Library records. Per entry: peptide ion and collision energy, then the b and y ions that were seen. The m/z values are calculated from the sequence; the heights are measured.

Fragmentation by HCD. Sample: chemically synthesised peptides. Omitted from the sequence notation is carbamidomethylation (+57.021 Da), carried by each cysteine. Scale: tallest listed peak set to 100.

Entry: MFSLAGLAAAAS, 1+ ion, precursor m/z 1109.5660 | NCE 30
279.1162	58	b2+
366.1482	73	b3+
479.2323	38	b4+
550.2694	55	b5+
560.3038	28	y7+
607.2908	86	b6+
631.3409	25	y8+
720.3749	82	b7+
791.4120	100	b8+
862.4492	73	b9+
933.4863	38	b10+

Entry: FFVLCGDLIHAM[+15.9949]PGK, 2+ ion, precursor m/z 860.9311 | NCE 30
147.1128	11	y1+
204.1343	7	y2+
295.1441	100	b2+
301.1870	44	y3+
394.2125	57	b3+
448.2224	9	y4+
507.2966	9	b4+
519.2595	11	y5+
607.7864	10	y11++
656.3185	26	y6+
664.3285	20	y12++
667.3272	2	b5+
713.8627	11	y13++
769.4025	10	y7+
787.3969	4	y14++
839.3756	2	b7+
882.4866	6	y8+
952.4597	5	b8+
997.5135	6	y9+
1054.5350	28	y10+
1065.5438	1	b9+
1202.6027	6	b10+
1214.5657	34	y11+
1273.6398	7	b11+
1327.6497	23	y12+
1420.6752	8	b12+
1426.7181	6	y13+

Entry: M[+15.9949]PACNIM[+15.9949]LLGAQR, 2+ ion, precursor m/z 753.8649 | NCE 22
175.1190	15	y1+
245.0954	32	b2+
303.1775	15	y2+
316.1326	24	b3+
374.2146	14	y3+
431.2361	100	y4+
476.1632	12	b4+
544.3202	29	y5+
590.2061	5	b5+
596.3022	5	y10++
631.8209	29	y11++
657.4042	27	y6+
680.3472	19	y12++
703.2902	19	b6+
804.4396	46	y7+
850.3256	7	b7+
917.5237	12	y8+
963.4097	8	b8+
1031.5667	22	y9+
1076.4938	19	b9+
1133.5151	3	b10+
1191.5973	42	y10+
1204.5522	3	b11+
1262.6344	15	y11+
1332.6108	5	b12+
1359.6871	3	y12+

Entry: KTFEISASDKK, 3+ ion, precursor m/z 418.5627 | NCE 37
138.1075	2	y2++
147.1128	26	y1+
230.1499	12	b2+
239.1370	5	y4++
274.6556	5	y5++
275.2078	100	y2+
318.1716	2	y6++
377.2183	17	b3+
390.2347	19	y3+
477.2667	64	y4+
490.2402	7	b9++
506.2609	55	b4+
548.3038	45	y5+
619.3450	12	b5+
635.3359	62	y6+
748.4199	7	y7+
877.4625	5	y8+

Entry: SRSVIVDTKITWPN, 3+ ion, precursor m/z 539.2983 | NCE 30
133.0608	16	y1+
166.0899	2	b3++
230.1135	100	y2+
416.1928	7	y3+
430.2408	19	b4+
543.3250	45	b5+
550.3271	4	b10++
600.8510	14	b11++
642.3933	25	b6+
693.8906	22	b12++
742.4170	4	b13++
757.4203	23	b7+
758.4196	10	y6+
858.4680	10	b8+
859.4672	8	y7+
974.4942	5	y8+
986.5629	5	b9+

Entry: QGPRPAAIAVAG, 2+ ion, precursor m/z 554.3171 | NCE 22
147.0764	6	y2+
246.1448	6	y3+
317.1819	2	y4+
396.2298	10	b8++
431.7483	100	b9++
481.2825	70	b10++
516.8011	27	b11++
678.3682	3	b7+
791.4523	8	b8+
862.4894	40	b9+
961.5578	10	b10+

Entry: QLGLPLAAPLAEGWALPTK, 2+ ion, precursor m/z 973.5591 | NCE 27
147.1128	2	y1+
242.1499	15	b2+
299.1714	30	b3+
345.2133	24	y3+
412.2554	33	b4+
458.2973	3	y4+
622.3923	2	b6+
693.4294	7	b7+
764.4665	11	b8+
767.9351	29	y15++
772.4352	7	y7+
901.4778	3	y8+
972.5149	3	y9+
1182.6517	52	y11+
1253.6888	25	y12+
1324.7260	16	y13+
1437.8101	3	y14+
1534.8628	100	y15+
1601.9050	3	b16+
1704.9683	3	y17+

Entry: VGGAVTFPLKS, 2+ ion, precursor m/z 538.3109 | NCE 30
106.0499	9	y1+
157.0972	37	b2+
214.1186	40	b3+
234.1448	32	y2+
285.1557	71	b4+
347.2289	6	y3+
384.2242	13	b5+
396.2367	4	y7++
444.2816	98	y4+
460.2660	2	y9++
485.2718	5	b6+
591.3501	35	y5+
632.3402	7	b7+
692.3978	69	y6+
729.3930	2	b8+
791.4662	44	y7+
842.4771	5	b9+
862.5033	10	y8+
919.5247	40	y9+
976.5462	100	y10+

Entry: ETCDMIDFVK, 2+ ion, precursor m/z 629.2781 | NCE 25
147.1128	45	y1+
231.0975	20	b2+
246.1812	21	y2+
391.1282	4	b3+
393.2496	29	y3+
506.1552	2	b4+
508.2766	100	y4+
514.2330	71	y8++
564.7568	22	y9++
621.3607	87	y5+
637.1956	2	b5+
752.4011	54	y6+
867.4280	90	y7+
1027.4587	68	y8+
1128.5063	2	y9+

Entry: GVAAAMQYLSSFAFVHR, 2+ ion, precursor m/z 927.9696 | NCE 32
157.0972	17	b2+
175.1190	29	y1+
228.1343	68	b3+
299.1714	46	b4+
312.1779	39	y2+
370.2085	49	b5+
411.2463	24	y3+
501.2490	19	b6+
558.3147	22	y4+
613.8195	2	y10++
629.3518	25	y5+
677.8488	4	y11++
743.3690	4	y12++
776.4202	19	y6+
778.8876	3	y13++
792.3709	11	b8+
814.4061	4	y14++
849.9247	5	y15++
863.4523	41	y7+
905.4550	5	b9+
950.4843	100	y8+
992.4870	2	b10+
1063.5684	78	y9+
1226.6317	86	y10+
1354.6902	58	y11+
1485.7307	38	y12+
1556.7678	20	y13+
1627.8049	4	y14+
1698.8420	2	y15+